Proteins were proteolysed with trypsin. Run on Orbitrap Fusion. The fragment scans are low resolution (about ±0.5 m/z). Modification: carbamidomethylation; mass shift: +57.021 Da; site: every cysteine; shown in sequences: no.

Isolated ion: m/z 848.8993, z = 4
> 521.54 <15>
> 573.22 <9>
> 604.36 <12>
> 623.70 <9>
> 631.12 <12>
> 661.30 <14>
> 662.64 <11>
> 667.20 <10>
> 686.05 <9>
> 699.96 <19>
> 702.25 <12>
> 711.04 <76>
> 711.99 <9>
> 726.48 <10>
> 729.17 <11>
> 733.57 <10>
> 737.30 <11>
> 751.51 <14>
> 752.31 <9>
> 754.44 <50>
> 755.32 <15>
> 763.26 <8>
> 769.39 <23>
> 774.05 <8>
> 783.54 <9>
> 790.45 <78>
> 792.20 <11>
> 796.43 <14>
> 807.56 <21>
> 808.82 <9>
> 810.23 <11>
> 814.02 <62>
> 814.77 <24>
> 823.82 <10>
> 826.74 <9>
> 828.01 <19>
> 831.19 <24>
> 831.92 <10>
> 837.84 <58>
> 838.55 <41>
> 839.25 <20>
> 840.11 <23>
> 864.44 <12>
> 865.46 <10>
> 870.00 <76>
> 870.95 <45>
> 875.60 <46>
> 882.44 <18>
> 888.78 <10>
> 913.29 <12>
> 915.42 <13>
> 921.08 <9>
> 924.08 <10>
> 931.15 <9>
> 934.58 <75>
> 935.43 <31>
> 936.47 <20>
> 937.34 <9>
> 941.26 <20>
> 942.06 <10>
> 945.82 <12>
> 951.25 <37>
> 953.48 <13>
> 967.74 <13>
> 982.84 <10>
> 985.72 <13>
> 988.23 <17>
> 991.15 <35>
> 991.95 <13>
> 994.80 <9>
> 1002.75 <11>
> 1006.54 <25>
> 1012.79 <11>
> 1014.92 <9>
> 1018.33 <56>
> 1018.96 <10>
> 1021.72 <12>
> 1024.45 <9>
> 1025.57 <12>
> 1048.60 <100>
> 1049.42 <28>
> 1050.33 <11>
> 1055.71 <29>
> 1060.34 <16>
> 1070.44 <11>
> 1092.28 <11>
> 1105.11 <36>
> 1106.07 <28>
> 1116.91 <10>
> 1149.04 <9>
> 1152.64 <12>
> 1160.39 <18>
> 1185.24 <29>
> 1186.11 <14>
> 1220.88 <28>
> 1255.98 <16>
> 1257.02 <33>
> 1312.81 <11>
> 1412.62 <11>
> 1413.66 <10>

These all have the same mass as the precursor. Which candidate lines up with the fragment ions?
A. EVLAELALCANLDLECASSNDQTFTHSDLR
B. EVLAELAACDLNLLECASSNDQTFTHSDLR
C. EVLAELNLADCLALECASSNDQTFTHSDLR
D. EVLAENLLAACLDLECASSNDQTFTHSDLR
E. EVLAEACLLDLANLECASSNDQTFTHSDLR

EVLAENLLAACLDLECASSNDQTFTHSDLR, option D.

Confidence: 99%
Fragment ions: {"711.04": "y12(2+)", "754.44": "y13(2+)", "769.39": "b7", "814.02": "y21(3+)", "828.01": "b15(2+)", "837.84": "y22(3+)", "864.44": "b8-18", "870.00": "y15(2+)", "875.60": "y7 or y23(3+)", "882.44": "b8", "934.58": "y16(2+)", "951.25": "y25(3+)", "953.48": "b9", "991.15": "y17(2+)", "1006.54": "b10-18", "1024.45": "b10", "1048.60": "y18(2+)", "1105.11": "y19(2+)", "1185.24": "y20(2+)", "1255.98": "y22(2+)", "1312.81": "y23(2+)", "1412.62": "b13", "1413.66": "b13 isotope"}